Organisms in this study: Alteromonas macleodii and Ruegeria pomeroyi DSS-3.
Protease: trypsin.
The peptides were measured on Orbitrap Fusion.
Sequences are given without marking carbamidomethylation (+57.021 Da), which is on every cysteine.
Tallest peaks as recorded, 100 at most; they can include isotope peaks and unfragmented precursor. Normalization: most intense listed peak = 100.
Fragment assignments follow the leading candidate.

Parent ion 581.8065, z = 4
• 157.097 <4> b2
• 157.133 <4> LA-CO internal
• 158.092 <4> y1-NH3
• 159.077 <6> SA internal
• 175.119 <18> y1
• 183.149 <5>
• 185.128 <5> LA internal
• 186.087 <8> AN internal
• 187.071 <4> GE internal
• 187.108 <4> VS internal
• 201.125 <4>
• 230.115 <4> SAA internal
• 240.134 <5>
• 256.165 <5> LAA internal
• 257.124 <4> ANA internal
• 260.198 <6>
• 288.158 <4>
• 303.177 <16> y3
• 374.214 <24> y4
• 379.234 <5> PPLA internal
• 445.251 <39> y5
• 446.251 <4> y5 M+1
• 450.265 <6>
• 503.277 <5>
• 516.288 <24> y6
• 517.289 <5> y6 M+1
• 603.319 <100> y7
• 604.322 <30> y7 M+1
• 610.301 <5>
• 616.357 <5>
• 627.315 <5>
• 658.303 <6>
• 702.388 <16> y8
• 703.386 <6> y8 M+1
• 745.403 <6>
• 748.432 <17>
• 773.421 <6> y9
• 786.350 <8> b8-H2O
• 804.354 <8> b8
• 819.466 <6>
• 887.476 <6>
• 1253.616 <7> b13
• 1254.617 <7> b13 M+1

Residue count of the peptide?
Peptide length = 25 residues.

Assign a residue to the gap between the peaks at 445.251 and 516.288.
Observed difference: 71.037. Matching residue: alanine (A). Residue mass: 71.037.

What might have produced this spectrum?
1) GVGETSICPPLAAIANAVSAAAGAR (confidence 99%)

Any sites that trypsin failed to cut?
None.

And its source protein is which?
Xanthine dehydrogenase family protein, large subunit (SPOA0414, Q5LKG7, Ruegeria pomeroyi), residues 710 to 734.